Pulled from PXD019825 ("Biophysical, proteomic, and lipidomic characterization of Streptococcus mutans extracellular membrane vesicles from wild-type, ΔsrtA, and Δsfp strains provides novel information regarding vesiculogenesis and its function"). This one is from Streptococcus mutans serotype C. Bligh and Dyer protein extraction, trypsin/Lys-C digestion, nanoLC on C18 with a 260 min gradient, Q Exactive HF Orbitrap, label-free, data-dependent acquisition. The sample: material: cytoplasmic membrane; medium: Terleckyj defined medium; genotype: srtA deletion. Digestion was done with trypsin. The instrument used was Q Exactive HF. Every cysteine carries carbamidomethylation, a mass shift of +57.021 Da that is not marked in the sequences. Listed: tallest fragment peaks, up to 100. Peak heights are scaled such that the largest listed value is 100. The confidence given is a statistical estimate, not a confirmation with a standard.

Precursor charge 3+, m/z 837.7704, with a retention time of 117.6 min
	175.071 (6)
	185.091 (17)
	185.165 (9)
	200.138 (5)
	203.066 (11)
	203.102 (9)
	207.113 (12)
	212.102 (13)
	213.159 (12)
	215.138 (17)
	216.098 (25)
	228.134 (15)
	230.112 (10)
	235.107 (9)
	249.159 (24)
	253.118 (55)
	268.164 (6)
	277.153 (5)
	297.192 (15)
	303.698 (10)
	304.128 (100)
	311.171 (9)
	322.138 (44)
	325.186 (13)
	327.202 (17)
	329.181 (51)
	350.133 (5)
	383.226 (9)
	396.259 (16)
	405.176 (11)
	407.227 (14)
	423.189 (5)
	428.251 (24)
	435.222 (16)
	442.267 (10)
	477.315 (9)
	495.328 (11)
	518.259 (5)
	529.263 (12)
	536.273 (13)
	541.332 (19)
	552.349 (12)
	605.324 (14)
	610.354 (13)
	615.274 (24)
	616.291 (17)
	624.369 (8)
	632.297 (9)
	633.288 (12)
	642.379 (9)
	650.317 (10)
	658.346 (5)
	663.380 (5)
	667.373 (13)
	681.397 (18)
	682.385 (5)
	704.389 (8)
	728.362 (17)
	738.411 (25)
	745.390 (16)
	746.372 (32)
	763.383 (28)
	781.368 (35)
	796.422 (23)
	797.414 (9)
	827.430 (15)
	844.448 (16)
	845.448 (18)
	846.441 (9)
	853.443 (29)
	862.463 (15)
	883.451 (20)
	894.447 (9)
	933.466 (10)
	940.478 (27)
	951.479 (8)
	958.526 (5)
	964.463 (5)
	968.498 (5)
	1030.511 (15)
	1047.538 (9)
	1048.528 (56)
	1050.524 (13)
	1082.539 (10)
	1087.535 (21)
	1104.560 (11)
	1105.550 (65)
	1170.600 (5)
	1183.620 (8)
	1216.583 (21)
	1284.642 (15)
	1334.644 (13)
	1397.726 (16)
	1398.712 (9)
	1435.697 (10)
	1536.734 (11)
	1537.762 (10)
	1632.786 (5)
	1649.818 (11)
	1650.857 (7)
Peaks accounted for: 253.118 y2; 781.368 y7; 894.447 y8; 951.479 y9; 1048.528 y10; 1105.550 y11; 1334.644 y13; 1435.697 y14; 1536.734 y15; 1649.818 y16; 322.138 b3; 435.222 b4; 536.273 b5; 650.317 b6; 862.463 b8; 235.107 y2-H2O; 350.133 y3-H2O; 933.466 y9-H2O; 1030.511 y10-H2O; 1087.535 y11-H2O; 1216.583 y12-NH3; 1632.786 y16-NH3; 304.128 b3-H2O; 518.259 b5-H2O; 632.297 b6-H2O; 633.288 b6-NH3; 745.390 b7-H2O; 746.372 b7-NH3; 844.448 b8-H2O; 845.448 b8-NH3; 958.526 b9-NH3; 407.227 a4; 175.071 int. N(deam)S-CO; 185.091 int. TT-H2O; 185.165 int. LV-CO; 200.138 int. NL-CO; 203.066 int. N(deam)S; 203.102 int. TT; 212.102 int. GPG; 213.159 int. LV; 215.138 int. IT; 216.098 int. TN; 228.134 int. NL; 230.112 int. TQ; 249.159 int. YI-CO; 268.164 int. PGI; 277.153 int. YI; 311.171 int. ITN-H2O; 325.186 int. GPGI; 327.202 int. NLV; 329.181 int. ITN; 396.259 int. PGIK; 428.251 int. TNLV; 442.267 int. ITNL; 495.328 int. PGIKV; 610.354 int. PGIKVD
Potential peptides:
- GTYITNLVLTTTQGPGIKVDAN(deam)SF (95%)
Formula: C112H179N27O38; Monoisotopic mass: 2510.2904 Da; Bonds covered: 14 of 23; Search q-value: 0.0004; Neutral mass: 2510.289 Da